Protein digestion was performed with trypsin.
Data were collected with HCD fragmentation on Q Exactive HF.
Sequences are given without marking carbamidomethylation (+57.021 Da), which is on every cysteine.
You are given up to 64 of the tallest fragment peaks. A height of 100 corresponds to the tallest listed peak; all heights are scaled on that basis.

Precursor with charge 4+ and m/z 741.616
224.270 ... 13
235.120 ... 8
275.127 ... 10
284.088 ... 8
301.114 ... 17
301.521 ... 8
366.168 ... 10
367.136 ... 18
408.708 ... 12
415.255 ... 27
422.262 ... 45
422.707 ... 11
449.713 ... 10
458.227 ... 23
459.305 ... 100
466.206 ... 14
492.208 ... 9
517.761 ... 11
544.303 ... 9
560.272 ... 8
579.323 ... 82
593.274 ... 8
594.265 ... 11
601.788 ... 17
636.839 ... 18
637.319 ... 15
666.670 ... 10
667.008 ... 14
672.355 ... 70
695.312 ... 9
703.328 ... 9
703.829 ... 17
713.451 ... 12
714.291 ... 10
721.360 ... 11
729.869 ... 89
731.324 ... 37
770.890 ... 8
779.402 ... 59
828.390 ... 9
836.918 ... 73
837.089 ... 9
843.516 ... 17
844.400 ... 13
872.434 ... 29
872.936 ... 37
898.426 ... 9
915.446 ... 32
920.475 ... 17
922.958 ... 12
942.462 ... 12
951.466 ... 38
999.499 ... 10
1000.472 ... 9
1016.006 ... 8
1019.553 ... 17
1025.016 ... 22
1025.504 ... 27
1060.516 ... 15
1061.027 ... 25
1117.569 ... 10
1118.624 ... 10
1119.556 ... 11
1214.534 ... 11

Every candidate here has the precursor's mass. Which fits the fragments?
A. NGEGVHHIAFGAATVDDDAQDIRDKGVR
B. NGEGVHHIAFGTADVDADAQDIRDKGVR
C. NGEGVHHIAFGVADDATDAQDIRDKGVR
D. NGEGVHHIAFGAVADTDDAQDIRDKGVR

Answer: B, NGEGVHHIAFGTADVDADAQDIRDKGVR. b and y ions matched: 18 for A, 24 for B, 18 for C and 18 for D.

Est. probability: 99%
Annotated peaks:
275.13 internal HH
284.09 b3-NH3
301.11 b3
366.17 b7²⁺
422.26 y7²⁺
422.71 b8²⁺
449.71 b9-NH3²⁺
458.23 b9²⁺
459.31 y4
560.27 b11²⁺
579.32 y10²⁺
594.27 b6
601.79 b12-H2O²⁺
636.84 y11²⁺
672.36 y12²⁺
695.31 b14-NH3²⁺
703.33 a7
703.83 b14²⁺
714.29 b7-NH3
721.36 y13-NH3²⁺
729.87 y13²⁺
731.32 b7
770.89 y14-NH3²⁺
779.40 y14²⁺
836.92 y15²⁺
843.52 y7
844.40 b8
872.43 y16²⁺
872.94 y16²⁺ 13C
898.43 b9-NH3
915.45 b9
922.96 y17²⁺
942.46 y18-H2O²⁺
951.47 y18²⁺
1016.01 y19-H2O²⁺
1025.02 y19²⁺
1060.52 y20²⁺
1061.03 y20²⁺ 13C